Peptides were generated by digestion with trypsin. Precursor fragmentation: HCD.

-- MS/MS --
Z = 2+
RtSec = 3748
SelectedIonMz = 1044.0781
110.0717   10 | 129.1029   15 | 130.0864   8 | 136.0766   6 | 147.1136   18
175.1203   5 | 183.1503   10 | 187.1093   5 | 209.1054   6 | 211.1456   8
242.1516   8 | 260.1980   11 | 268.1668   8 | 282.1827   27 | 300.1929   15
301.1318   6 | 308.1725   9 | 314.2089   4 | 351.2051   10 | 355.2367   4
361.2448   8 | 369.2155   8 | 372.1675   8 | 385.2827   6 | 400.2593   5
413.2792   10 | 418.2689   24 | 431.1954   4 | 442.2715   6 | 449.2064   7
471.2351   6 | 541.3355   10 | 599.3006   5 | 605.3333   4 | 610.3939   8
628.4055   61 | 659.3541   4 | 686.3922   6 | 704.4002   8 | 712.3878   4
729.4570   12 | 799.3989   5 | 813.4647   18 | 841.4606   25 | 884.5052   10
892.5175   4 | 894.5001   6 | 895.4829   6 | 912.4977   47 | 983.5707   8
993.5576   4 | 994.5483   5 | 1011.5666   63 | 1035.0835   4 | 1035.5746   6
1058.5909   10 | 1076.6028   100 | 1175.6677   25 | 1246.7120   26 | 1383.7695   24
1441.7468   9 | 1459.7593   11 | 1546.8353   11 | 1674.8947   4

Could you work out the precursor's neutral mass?
Mass (neutral) 2086.142 Da, computed as (m/z − 1.00728) × 2.

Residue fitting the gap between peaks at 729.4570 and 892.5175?
The gap equals 163.0605 and corresponds to tyrosine (Y), which has a residue mass of 163.0633.

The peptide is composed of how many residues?
It has 19 residues.

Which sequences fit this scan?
{"VSLLQYHAVPSYTPIGTLK": "near certain"}

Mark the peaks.
110.0717 [imm H], 129.1029 [y1-H2O], 130.0864 [y1-NH3], 136.0766 [imm Y], 147.1136 [y1], 183.1503 [int(PI-CO)], 187.1093 [b2], 209.1054 [int(HA)], 211.1456 [int(PI)], 242.1516 [int(LQ)], 260.1980 [y2], 268.1668 [int(AVP)], 282.1827 [b3-H2O], 300.1929 [b3], 301.1318 [int(YH)], 308.1725 [int(HAV)], 314.2089 [int(SLL)], 355.2367 [int(LLQ)], 361.2448 [y3], 369.2155 [int(TPIG)], 372.1675 [int(YHA)], 385.2827 [a4], 400.2593 [y4-H2O], 413.2792 [b4], 418.2689 [y4], 442.2715 [int(SLLQ)], 449.2064 [int(PSYT)], 471.2351 [int(YHAV)], 541.3355 [b5], 610.3939 [y6-H2O], 628.4055 [y6], 686.3922 [b6-H2O], 704.4002 [b6], 729.4570 [y7], 813.4647 [a7], 841.4606 [b7], 884.5052 [a8], 892.5175 [y8], 894.5001 [y16^2], 912.4977 [b8], 983.5707 [a9], 993.5576 [b9-H2O], 994.5483 [y18^2], 1011.5666 [b9], 1035.0835 [precursor-H2O^2], 1035.5746 [precursor-NH3^2], 1058.5909 [y10-H2O], 1076.6028 [y10], 1175.6677 [y11], 1246.7120 [y12], 1383.7695 [y13], 1441.7468 [b13-H2O], 1459.7593 [b13], 1546.8353 [y14], 1674.8947 [y15]